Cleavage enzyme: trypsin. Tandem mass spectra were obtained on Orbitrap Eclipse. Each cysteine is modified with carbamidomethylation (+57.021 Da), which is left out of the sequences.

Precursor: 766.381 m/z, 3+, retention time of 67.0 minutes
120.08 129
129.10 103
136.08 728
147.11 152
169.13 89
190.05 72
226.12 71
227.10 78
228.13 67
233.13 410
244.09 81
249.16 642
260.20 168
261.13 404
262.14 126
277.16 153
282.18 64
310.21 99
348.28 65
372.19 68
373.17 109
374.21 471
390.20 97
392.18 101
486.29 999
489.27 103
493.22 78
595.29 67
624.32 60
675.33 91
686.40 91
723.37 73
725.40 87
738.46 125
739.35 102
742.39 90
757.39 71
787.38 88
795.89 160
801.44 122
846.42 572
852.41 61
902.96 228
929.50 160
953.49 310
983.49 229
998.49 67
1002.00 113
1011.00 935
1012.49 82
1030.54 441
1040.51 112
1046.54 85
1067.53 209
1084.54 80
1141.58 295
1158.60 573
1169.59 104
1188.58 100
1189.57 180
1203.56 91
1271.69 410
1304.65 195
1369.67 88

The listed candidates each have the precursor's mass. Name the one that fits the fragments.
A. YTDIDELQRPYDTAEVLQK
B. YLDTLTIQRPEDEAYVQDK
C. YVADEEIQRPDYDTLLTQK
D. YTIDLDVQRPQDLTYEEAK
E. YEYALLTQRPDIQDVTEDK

B (YLDTLTIQRPEDEAYVQDK). How many b and y ions match? 4 for A, 16 for B, 2 for C, 7 for D and 3 for E.

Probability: 0.99
Peak assignments: 147.11: y1, 262.14: y2, 390.20: y3, 489.27: y4, 723.37: y6, 852.41: y7, 675.33: y11²⁺, 739.35: y12²⁺, 795.89: y13²⁺, 846.42: y14²⁺, 902.96: y15²⁺, 953.49: y16²⁺, 1011.00: y17²⁺, 1067.53: y18²⁺, 277.16: b2, 392.18: b3, 129.10: y1-H2O, 372.19: y3-H2O, 373.17: y3-NH3, 787.38: y13-NH3²⁺, 1002.00: y17-H2O²⁺, 249.16: a2, 227.10: internal-PE, 228.13: internal-VQ, 244.09: internal-QD, 136.08: immonium Y
Probably co-isolated: M[Oxidation]LIQTQDSIPEIK, 2+, precursor 766.40. Ions: 260.20: y2, 261.13: b2, 374.21: b3, 486.29: y4, 801.44: y7, 929.50: y8, 1030.54: y9, 1158.60: y10, 1271.69: y11